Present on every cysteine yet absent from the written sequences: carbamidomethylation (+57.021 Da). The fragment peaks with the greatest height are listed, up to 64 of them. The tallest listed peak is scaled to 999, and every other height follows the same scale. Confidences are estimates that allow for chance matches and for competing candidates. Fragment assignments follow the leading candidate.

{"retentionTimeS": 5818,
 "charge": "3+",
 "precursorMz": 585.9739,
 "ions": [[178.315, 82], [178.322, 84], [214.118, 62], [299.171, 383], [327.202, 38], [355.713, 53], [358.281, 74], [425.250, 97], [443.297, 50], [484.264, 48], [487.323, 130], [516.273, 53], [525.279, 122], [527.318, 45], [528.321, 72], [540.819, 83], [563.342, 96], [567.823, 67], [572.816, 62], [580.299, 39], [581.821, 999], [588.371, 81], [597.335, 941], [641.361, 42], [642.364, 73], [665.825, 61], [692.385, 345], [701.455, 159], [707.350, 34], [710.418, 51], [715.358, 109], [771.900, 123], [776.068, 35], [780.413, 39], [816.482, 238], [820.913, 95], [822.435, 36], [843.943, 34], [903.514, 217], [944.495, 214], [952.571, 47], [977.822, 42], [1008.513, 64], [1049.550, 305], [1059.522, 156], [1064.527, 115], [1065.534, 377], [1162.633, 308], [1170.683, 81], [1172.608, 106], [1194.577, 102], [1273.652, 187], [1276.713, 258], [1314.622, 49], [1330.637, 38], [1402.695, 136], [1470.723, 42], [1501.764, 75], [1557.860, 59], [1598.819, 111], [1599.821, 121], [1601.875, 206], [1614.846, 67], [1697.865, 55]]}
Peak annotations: 1330.637 [y10], 665.825 [y10²⁺], 715.358 [y11²⁺ +V], 771.900 [y12²⁺ +I], 563.342 [z4], 692.385 [z5 +E], 1064.527 [z8 +EWG], 1314.622 [z10 +SY], 707.350 [z11²⁺ +V], 820.913 [z13²⁺ +NI], 214.118 [b2 +VN], 327.202 [b3 +I], 443.297 [c4], 822.435 [c7 +SYE], 1008.513 [c8 +W], 1065.534 [c9 +G], 1194.577 [c10 +E], 1470.723 [c12 +YI], 1598.819 [c13 +K], 580.299 [prec-NH3³⁺], 1599.821 [c13 iso1]
Proposed sequence: VNIVSYEWGEYIKR
Reliability: near certain
Formula: C82H122N20O23
Calculated monoisotopic mass: 1754.8992 Da
Bond coverage: 11 of 13
Measured neutral mass: 1754.900 Da

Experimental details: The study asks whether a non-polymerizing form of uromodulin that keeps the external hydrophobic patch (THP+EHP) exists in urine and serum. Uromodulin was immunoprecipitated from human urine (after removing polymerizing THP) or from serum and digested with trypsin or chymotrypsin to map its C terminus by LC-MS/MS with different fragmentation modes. The sample: organism: Homo sapiens; method: Orbitrap Fusion Lumos, trypsin digest, EThcD. The digesting enzyme was trypsin. For these spectra the fragmentation method was EThcD.